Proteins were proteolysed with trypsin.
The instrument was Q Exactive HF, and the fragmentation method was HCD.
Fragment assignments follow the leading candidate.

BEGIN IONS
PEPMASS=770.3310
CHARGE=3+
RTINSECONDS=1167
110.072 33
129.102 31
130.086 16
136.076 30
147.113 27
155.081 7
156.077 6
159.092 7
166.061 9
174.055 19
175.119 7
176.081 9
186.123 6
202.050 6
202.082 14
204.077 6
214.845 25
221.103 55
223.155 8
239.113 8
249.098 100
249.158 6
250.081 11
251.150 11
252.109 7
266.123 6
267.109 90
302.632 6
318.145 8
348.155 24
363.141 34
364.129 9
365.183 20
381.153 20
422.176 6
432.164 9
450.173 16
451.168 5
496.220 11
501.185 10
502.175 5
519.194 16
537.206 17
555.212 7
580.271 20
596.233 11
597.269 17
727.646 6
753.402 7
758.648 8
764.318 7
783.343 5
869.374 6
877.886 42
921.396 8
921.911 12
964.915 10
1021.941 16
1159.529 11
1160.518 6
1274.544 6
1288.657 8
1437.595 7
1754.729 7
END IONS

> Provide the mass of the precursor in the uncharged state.
2307.971 Da, which is the difference m/z − 1.00728 multiplied by 3.

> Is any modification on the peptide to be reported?
Yes, the following: dioxidation on W17.

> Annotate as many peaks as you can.
y1 at 147.11 | y2 at 365.18 | y3 at 496.22 | y4 at 597.27 | y5 at 783.34 | y8 at 1159.53 | y8 2+ at 580.27 | y9 at 1274.54 | y13 at 1754.73 | y13 2+ at 877.89 | y14 2+ at 921.40 | y15 2+ at 964.92 | y16 2+ at 1021.94 | b2 at 267.11 | b3 at 381.15 | b5 at 555.21 | y1-H2O at 129.10 | y1-NH3 at 130.09 | y2-NH3 at 348.16 | y13-NH3 2+ at 869.37 | b2-H2O at 249.10 | b3-H2O at 363.14 | b3-NH3 at 364.13 | b4-H2O at 450.17 | b5-H2O at 537.21 | a2 at 239.11 | p-H2O 3+ at 764.32 | int. PG at 155.08 | int. NS at 202.08 | int. HN at 252.11 | int. PGY at 318.15 | int. PGYYD at 596.23 | H immonium at 110.07 | Y immonium at 136.08 | W immonium at 159.09

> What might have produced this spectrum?
EHNSSPGYYDGRYWTMW[+31.9898]K
Confidence: very likely, 90%

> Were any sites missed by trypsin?
1 missed, following R12.

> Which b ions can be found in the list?
b2, b3 and b5.